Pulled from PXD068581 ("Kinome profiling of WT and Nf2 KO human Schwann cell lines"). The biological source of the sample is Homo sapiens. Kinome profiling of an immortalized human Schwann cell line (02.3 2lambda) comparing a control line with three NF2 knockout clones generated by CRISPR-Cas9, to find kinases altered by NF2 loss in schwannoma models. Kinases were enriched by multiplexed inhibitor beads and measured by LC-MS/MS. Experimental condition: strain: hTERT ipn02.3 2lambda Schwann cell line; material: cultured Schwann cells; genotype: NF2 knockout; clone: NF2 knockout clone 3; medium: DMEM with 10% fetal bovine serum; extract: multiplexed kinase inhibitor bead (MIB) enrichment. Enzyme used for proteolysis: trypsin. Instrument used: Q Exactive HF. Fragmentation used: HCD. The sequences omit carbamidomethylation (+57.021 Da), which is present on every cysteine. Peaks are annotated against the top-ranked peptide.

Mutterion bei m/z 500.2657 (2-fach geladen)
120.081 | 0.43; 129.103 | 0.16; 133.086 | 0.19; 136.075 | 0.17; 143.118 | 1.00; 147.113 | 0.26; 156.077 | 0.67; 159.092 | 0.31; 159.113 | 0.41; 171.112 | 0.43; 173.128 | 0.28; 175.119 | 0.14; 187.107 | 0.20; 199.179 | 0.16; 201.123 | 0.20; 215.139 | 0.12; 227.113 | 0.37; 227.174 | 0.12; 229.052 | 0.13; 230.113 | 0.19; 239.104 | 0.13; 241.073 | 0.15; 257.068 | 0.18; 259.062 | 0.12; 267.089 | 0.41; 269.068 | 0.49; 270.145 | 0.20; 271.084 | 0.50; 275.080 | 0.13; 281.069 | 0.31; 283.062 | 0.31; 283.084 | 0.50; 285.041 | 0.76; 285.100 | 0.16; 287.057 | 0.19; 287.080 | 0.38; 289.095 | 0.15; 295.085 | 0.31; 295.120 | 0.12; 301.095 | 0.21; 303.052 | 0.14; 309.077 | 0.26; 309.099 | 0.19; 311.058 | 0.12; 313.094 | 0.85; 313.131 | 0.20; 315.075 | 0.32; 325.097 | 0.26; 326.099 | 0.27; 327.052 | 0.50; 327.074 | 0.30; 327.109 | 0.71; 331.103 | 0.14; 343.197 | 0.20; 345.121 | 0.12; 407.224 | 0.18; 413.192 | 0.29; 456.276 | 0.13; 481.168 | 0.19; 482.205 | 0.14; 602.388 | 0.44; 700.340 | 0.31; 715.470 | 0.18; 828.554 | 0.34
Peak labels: 156.077 y1; 159.092 W immonium; 159.113 a2; 187.107 b2; 227.113 y2; 413.192 y3; 700.340 y6
Putative IDs:
- VSISSLWAH - moderate, 75%